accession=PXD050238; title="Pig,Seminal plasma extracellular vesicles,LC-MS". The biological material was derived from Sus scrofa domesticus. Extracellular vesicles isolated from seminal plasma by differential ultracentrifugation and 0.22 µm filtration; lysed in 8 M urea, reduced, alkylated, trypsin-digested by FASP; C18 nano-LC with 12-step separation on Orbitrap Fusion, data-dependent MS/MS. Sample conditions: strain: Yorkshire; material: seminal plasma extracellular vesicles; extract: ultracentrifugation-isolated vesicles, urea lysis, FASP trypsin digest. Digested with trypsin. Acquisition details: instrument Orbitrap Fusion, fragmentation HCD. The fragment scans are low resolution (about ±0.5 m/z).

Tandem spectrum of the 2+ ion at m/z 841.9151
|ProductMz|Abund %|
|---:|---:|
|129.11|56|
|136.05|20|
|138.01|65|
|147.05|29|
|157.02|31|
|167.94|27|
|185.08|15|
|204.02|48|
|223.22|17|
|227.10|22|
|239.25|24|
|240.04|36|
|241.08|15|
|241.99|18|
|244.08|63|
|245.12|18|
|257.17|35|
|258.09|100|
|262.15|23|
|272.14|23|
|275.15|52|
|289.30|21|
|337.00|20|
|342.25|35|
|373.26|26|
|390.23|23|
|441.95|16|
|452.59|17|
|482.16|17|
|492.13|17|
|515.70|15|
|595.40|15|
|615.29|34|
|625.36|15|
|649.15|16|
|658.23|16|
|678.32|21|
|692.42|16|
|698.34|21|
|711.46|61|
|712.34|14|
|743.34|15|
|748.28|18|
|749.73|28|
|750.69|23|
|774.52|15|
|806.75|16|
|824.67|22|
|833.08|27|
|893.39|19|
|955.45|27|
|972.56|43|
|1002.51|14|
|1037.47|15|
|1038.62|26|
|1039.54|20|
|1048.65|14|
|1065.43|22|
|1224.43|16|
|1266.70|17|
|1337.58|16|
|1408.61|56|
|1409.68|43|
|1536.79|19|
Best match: ALGPDTRPPEC[+57.0215]VDQK
Chance of being right: 99%
Chemical formula: C70H115N21O25S
Calculated mass: 1681.8094 Da
Bond coverage: 8 of 14
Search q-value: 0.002
Measured neutral mass: 1681.816 Da
Interpreted peaks:
ion	m/z
y1-H2O+	129.11
y1+	147.05
a2+	157.02
b2+	185.08
b3+	241.99
y2-H2O+	257.17
y2-NH3+	258.09
y2+	275.15
y3+	390.23
y10++	615.29
y5+	649.15
b7+	711.46
b7+ isotope	712.34
precursor-H2O++	833.08
y8-NH3+	955.45
y8+	972.56
b13+	1408.61
b13+ isotope	1409.68
b14+	1536.79